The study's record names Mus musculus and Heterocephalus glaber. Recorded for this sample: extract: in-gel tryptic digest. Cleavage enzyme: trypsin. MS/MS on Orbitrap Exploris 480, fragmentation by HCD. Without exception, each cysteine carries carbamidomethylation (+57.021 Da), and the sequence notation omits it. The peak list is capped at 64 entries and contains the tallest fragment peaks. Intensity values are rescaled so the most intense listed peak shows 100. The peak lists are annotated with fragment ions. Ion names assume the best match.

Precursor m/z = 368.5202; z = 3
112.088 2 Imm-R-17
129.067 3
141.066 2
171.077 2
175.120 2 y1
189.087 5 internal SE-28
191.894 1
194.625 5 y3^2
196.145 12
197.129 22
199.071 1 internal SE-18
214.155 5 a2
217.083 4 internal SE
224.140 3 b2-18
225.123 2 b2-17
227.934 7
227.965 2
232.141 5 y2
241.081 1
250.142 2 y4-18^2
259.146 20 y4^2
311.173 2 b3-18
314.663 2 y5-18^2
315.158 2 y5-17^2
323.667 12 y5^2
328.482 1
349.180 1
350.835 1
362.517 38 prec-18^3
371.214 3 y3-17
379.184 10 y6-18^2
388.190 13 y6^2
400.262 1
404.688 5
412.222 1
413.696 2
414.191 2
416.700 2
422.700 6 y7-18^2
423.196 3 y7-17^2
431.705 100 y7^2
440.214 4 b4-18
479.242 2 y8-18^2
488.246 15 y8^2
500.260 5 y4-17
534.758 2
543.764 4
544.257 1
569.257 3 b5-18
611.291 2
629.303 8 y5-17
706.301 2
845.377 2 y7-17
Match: QLSEEERGR (0.99)
Modifications: none
Error: +1.9 ppm
Explained intensity: 78%
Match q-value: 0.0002